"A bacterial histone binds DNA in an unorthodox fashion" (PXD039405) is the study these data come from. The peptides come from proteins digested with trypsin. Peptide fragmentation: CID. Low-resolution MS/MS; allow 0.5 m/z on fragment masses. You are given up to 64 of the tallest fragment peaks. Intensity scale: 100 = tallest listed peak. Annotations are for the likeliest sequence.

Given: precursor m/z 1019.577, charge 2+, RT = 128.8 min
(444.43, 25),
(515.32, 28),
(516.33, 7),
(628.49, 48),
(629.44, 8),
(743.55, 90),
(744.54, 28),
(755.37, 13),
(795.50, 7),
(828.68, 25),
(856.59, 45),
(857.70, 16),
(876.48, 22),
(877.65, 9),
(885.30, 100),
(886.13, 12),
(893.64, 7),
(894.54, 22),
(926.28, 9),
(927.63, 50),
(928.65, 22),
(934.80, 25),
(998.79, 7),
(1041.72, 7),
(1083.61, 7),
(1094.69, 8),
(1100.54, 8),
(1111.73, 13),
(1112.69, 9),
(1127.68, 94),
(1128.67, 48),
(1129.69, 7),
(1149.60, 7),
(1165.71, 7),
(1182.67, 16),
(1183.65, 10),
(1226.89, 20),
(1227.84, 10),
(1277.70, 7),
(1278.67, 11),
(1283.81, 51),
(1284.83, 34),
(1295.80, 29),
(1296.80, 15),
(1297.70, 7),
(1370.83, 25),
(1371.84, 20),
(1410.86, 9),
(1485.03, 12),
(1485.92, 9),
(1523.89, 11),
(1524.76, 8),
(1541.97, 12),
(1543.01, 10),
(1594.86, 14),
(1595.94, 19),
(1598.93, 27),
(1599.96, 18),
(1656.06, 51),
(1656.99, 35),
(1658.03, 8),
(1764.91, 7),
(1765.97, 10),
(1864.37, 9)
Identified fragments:
mz,ion
444.43,y4
515.32,y5
628.49,y6
743.55,y7
856.59,y8
927.63,y9
998.79,y10
1127.68,y11
1226.89,y12
1283.81,y13
1370.83,y14
1485.03,y15
1541.97,y16
1598.93,y17
1656.06,y18
828.68,y18(2+)
885.30,y19(2+)
934.80,y20(2+)
755.37,b9
1111.73,b13
1182.67,b14
1295.80,b15
1410.86,b16
1523.89,b17
1594.86,b18
1764.91,b20
795.50,b10-NH3
893.64,b11-H2O
894.54,b11-NH3
1094.69,b13-NH3
1165.71,b14-NH3
1277.70,b15-H2O
1278.67,b15-NH3
1083.61,a13
516.33,y5+i
629.44,y6+i
744.54,y7+i
857.70,y8+i
928.65,y9+i
1112.69,b13+i
1128.67,y11+i
1183.65,b14+i
1227.84,y12+i
1284.83,y13+i
1296.80,b15+i
1371.84,y14+i
1485.92,y15+i
1524.76,b17+i
1543.01,y16+i
1599.96,y17+i
1656.99,y18+i
Ranking: {"VAVIGGGNSGVEAAIDLAGIVR": "90%"}
Chemical formula: C88H152N26O29
Share of listed intensity explained: 90%
Neutral mass: 2037.139 Da
Order not shown by the fragments: V1-A2, G19-I20, V21-R22